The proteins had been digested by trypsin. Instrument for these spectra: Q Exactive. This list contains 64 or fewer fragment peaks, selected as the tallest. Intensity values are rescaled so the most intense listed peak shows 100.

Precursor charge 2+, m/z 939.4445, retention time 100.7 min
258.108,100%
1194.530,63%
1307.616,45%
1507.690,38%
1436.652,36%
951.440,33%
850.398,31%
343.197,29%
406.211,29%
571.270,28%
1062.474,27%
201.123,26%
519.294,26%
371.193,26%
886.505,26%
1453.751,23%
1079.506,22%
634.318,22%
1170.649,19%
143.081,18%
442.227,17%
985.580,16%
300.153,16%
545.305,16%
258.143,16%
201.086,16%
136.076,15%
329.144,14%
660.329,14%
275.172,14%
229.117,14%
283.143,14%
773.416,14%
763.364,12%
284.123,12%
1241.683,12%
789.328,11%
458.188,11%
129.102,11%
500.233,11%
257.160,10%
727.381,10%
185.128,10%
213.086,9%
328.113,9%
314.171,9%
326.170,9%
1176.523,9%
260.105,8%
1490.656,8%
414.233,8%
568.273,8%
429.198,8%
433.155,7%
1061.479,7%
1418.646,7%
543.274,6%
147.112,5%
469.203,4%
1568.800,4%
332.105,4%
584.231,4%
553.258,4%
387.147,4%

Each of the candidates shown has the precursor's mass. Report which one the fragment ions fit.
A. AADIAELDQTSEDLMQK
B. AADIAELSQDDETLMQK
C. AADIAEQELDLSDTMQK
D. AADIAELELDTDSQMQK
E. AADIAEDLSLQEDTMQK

AADIAELDQTSEDLMQK, candidate A.

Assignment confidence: 99%
Fragment assignments: 129.102 y1-H2O, 143.081 b2, 147.112 y1, 185.128 internal-IA, 201.086 internal-AE, 201.123 internal-DI-CO, 229.117 internal-DI, 257.160 y2-H2O, 258.108 b3, 258.143 y2-NH3, 260.105 internal-MQ, 275.172 y2, 300.153 internal-ADI, 314.171 internal-IAE, 332.105 internal-SED, 343.197 a4, 371.193 b4, 406.211 y3, 414.233 a5, 429.198 internal-DIAE, 433.155 internal-TSED, 442.227 b5, 519.294 y4, 543.274 a6, 553.258 b6-H2O, 571.270 b6, 634.318 y5, 763.364 y6, 850.398 y7, 951.440 y8, 1062.474 y9-NH3, 1079.506 y9, 1176.523 y10-H2O, 1194.530 y10, 1307.616 y11, 1418.646 y12-H2O, 1436.652 y12, 1490.656 y13-NH3, 1507.690 y13